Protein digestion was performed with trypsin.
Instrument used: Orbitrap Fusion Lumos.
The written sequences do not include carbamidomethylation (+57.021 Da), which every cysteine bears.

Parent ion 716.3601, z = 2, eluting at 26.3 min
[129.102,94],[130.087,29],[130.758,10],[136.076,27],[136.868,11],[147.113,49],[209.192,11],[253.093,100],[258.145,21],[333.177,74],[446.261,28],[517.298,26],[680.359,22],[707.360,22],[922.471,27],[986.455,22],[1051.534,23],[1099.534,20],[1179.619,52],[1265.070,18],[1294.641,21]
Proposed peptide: HN[Deamidated]KEEIYAIGEK [firm]
Formula: C63H98N16O22
Calculated monoisotopic mass: 1430.7042 Da
Explained intensity: 93%
Cleavages seen: 9 of 11
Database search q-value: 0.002
Measured neutral mass: 1430.706 Da
Stretches of unproven order: E5-I6, G10-E11
Annotation:
147.113: y1
333.177: y3
446.261: y4
517.298: y5
680.359: y6
922.471: y8
1051.534: y9
1179.619: y10
1294.641: y11
253.093: b2
986.455: b8
1099.534: b9
129.102: y1-H2O
130.087: y1-NH3
258.145: y2-H2O
707.360: parent-H2O²⁺
136.076: imm Y